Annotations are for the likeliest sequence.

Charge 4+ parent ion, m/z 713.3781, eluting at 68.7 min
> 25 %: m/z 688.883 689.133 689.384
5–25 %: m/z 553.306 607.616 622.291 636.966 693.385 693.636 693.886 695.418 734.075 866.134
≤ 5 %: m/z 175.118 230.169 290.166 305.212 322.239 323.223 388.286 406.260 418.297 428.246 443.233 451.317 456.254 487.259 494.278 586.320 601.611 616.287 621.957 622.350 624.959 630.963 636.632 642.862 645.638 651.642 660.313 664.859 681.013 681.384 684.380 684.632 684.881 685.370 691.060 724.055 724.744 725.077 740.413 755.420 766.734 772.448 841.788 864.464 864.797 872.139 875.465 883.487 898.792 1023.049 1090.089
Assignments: 175.118 y1 +R; 456.254 y4 +PPS; 553.306 y5 +P; 622.350 y8++ +K(+304.21)EE; 494.278 b6++; 586.320 b8++ +PS; 642.862 b9++ +L; 766.734 b15+++; 685.370 y10-H3PO4++; 883.487 y14-H3PO4++; 755.420 b12-H3PO4++; 688.883 prec-H3PO4++++; 305.212 intact tag; 689.133 prec-H3PO4++++ isotope; 689.384 prec-H3PO4++++ 2nd isotope
Peptide: (+304.21)-DRPVSQPSLVGS(+79.97)K(+304.21)EEPPPSR
ID confidence: 90%
Monoisotopic mass: 2849.4934 Da
Mass error: -3.5 ppm
Share of listed intensity explained: 62%
Precursor neutral mass: 2849.483 Da
Residues whose order the peaks leave open: D1-Q6, P7-S8, V10-S12, K13-E15, P17-S19

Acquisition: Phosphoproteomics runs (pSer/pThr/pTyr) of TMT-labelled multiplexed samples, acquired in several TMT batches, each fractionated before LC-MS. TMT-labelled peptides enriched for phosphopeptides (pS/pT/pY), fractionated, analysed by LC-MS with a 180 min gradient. Experimental condition: fraction: 6. The enzyme used for digestion was trypsin. The technique used to fragment the peptides was HCD.